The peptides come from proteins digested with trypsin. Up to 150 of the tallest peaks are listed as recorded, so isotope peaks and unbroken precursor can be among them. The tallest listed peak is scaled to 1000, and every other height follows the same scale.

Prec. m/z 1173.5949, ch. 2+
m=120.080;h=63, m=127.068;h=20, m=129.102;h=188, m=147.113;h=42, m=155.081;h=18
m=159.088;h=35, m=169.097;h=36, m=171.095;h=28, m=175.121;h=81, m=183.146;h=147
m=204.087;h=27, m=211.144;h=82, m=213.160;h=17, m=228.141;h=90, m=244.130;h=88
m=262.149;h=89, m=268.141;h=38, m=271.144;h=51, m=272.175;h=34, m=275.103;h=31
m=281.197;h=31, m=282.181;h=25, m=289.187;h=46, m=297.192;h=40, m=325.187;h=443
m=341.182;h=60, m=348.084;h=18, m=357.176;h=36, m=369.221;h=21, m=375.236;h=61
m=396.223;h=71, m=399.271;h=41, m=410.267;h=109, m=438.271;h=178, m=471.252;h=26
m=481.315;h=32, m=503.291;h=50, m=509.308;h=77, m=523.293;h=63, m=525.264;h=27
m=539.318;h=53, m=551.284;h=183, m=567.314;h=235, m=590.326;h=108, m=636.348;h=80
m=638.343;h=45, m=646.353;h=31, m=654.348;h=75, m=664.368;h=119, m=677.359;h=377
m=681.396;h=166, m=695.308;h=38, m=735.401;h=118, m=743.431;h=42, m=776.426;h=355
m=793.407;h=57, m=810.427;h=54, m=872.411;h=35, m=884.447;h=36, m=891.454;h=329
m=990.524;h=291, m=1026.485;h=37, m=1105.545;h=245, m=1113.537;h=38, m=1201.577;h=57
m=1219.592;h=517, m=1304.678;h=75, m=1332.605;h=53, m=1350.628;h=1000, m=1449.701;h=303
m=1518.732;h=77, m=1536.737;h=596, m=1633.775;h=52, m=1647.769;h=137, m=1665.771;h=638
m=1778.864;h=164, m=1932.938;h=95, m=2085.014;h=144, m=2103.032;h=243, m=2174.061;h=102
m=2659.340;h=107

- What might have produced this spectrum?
  TAAPLNIESVMNDVDVSSQLSR 90%

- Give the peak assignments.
  m/z 155.081: b2-H2O
m/z 169.097: int AP
m/z 175.121: y1
m/z 211.144: int PL
m/z 244.130: b3
m/z 262.149: y2
m/z 282.181: int APL
m/z 325.187: int PLN
m/z 341.182: b4
m/z 357.176: int NIE
m/z 375.236: y3
m/z 396.223: int APLN
m/z 438.271: int PLNI
m/z 503.291: y4
m/z 551.284: b6-NH3
m/z 567.314: int PLNIE
m/z 590.326: y5
m/z 654.348: int PLNIES
m/z 664.368: b7-NH3
m/z 677.359: y6
m/z 681.396: b7
m/z 776.426: y7
m/z 793.407: b8-NH3
m/z 810.427: b8
m/z 891.454: y8
m/z 990.524: y9
m/z 1105.545: y10
m/z 1201.577: y11-H2O
m/z 1219.592: y11
m/z 1332.605: y12-H2O
m/z 1350.628: y12
m/z 1449.701: y13
m/z 1518.732: y14-H2O
m/z 1536.737: y14
m/z 1647.769: y15-H2O
m/z 1665.771: y15
m/z 1778.864: y16
m/z 2085.014: b20
m/z 2103.032: y19
m/z 2174.061: y20

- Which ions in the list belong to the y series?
  y1, y2, y3, y4, y5, y6, y7, y8, y9, y10, y11, y12, y13, y14, y15, y16, y19 and y20.

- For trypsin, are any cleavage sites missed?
  Zero missed sites.

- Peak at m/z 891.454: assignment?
  m/z 891.454, ion y8, the last 8 residues (DVSSQLSR), charge 1+.